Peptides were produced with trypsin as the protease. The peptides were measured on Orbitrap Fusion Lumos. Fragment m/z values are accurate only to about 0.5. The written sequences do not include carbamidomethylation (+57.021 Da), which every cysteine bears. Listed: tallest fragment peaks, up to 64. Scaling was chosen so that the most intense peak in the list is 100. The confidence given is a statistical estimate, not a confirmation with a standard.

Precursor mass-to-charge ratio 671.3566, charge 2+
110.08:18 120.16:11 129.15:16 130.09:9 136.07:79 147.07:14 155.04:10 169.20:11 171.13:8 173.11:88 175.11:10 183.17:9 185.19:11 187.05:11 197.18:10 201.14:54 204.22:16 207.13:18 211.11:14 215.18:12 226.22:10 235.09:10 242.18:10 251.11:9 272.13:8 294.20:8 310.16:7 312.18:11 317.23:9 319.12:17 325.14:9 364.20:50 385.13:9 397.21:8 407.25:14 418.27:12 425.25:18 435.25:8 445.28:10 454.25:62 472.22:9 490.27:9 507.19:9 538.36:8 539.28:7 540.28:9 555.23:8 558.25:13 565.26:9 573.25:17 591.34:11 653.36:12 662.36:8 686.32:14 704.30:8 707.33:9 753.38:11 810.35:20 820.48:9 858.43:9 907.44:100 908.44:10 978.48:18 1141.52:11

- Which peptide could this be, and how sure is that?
  SIYAPGSTFTIGK [0.99]

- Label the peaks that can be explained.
  - 120.16: F immonium
- 129.15: y1-H2O
- 136.07: Y immonium
- 147.07: y1
- 173.11: a2
- 183.17: b2-H2O
- 187.05: y2-NH3
- 201.14: b2
- 204.22: y2
- 317.23: y3
- 364.20: b3
- 407.25: a4
- 418.27: y4
- 435.25: b4
- 454.25: y9++
- 565.26: y5
- 662.36: precursor-H2O++
- 753.38: y7
- 810.35: y8
- 907.44: y9
- 908.44: y9 iso1
- 978.48: y10
- 1141.52: y11

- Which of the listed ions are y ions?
  y1, y2, y3, y4, y5, y7, y8, y9, y10 and y11.

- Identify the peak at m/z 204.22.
  m/z: 204.22 | Ion: y2 | Description: the last 2 residues (GK), charge 1+

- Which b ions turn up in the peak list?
  b2, b3 and b4.